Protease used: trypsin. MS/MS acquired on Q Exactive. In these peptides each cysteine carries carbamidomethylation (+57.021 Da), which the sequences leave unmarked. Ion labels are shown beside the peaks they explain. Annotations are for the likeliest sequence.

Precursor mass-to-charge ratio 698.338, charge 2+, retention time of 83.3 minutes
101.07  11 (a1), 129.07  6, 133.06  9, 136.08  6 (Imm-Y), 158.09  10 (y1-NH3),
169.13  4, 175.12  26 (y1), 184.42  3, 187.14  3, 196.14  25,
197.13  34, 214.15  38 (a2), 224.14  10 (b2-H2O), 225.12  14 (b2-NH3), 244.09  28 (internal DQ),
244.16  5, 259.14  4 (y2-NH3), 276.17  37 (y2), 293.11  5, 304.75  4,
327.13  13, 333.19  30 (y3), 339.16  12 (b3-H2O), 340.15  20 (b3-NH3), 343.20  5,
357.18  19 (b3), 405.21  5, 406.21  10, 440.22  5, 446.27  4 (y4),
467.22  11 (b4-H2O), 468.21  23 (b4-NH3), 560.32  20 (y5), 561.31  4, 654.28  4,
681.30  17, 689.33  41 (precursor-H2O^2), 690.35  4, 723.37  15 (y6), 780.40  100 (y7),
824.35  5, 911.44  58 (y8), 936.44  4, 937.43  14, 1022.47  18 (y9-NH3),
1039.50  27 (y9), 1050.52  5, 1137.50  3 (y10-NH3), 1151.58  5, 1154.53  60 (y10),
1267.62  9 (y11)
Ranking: {"QLDQMGYNIGTR": "very strong, 99%"}
Modified residues: none
Molecular formula: C58H94N18O20S
Calculated mass: 1394.6612 Da
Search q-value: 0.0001
Neutral mass: 1394.661 Da
Order taken from the database: none